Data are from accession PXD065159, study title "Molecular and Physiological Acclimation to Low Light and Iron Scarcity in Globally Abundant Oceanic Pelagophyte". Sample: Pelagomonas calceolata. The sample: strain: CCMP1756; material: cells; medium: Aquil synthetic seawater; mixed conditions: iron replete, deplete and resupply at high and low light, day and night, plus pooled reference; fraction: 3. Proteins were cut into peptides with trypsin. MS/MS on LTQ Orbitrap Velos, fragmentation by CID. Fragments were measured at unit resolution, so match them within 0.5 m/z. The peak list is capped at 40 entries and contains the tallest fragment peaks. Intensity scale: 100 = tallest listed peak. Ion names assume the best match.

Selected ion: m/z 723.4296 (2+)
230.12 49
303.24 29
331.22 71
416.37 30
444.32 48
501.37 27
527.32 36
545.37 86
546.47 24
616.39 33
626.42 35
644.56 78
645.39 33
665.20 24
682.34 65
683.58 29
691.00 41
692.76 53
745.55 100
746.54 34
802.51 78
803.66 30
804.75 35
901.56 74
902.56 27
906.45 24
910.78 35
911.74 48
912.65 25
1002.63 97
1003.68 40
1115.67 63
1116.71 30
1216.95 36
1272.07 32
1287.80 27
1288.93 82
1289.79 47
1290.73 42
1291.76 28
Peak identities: 745.55 (b5), 1002.63 (y10), 545.37 (b3), 802.51 (y8), 644.56 (b4), 901.56 (y9), 331.22 (b1), 1115.67 (y11), 444.32 (b2), 1003.68 (y10 13C), 527.32 (b3-H2O), 626.42 (b4-H2O), 746.54 (b5 13C), 645.39 (b4 13C), 416.37 (a2 or y4), 803.66 (y8 13C), 1116.71 (y11 13C), 303.24 (a1), 902.56 (y9 13C), 546.47 (b3 13C)
Assignment: [+229.1629]-TLTVTPSTAGLR (prob. 99%)
PTMs: a TMT 6/10/11-plex tag on the N-terminus
Theoretical neutral mass: 1444.8452 Da
Matched intensity: 57%
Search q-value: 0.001
Observed mass: 1444.845 Da